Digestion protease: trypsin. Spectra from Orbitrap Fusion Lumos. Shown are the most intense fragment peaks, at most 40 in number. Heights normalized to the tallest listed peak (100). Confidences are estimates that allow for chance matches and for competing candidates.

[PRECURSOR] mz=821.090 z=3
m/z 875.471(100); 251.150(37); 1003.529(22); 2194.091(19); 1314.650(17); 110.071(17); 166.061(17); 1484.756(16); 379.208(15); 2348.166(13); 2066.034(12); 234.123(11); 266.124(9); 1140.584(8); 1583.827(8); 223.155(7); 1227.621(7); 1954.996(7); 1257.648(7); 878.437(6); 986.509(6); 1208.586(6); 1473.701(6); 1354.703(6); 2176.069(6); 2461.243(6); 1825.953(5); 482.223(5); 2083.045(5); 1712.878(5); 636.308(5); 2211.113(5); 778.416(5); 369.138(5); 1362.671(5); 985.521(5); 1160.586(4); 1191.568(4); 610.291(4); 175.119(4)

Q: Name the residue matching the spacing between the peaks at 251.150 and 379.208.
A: The match is glutamine (Q): gap 128.058, residue mass 128.059.

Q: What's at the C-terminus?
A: R, that is, arginine.

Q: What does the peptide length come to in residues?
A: Its length is 22 residues.

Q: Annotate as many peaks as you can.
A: imm(H) 110.071 | y1 175.119 | a2 223.155 | b2 251.150 | internal HQ 266.124 | b3 379.208 | b5 636.308 | y7 778.416 | y8 875.471 | b7 878.437 | y9-H2O 985.521 | y9-NH3 986.509 | y9 1003.529 | y10 1140.584 | y11 1227.621 | y12 1314.650 | y14 1484.756 | y15 1583.827 | y16 1712.878 | y17 1825.953 | y18 1954.996 | y19-NH3 2066.034 | y19 2083.045 | y20-NH3 2194.091 | y20 2211.113 | y21 2348.166 | precursor 2461.243

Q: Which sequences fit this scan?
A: IHQQELEVGISSHQPSFAALNR
ID confidence: 0.99